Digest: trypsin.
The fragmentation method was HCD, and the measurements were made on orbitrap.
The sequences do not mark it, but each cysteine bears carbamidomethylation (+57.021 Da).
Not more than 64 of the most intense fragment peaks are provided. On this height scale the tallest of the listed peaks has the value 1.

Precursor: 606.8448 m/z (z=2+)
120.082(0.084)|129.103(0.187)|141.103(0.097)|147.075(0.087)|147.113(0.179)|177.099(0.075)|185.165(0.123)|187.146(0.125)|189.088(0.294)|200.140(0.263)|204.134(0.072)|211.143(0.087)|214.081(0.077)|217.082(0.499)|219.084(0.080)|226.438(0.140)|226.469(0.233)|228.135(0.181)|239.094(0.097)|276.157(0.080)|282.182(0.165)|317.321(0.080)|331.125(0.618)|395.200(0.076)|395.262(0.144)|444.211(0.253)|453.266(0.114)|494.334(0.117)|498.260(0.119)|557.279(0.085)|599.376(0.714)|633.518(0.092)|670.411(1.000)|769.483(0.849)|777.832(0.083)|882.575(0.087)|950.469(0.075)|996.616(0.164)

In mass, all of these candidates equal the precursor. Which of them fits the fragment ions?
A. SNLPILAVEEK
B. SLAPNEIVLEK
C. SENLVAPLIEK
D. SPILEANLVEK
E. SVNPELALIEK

Candidate C: SENLVAPLIEK.

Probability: 0.99
Peak labels:
670.41 y6
769.48 y7
599.38 y5
331.13 b3
217.08 b2
189.09 a2
200.14 NL-CO internal
444.21 b4
129.10 y1-H2O
228.14 NL internal
147.11 y1
282.18 APL internal
996.62 y9
882.58 y8
211.14 PL internal
276.16 y2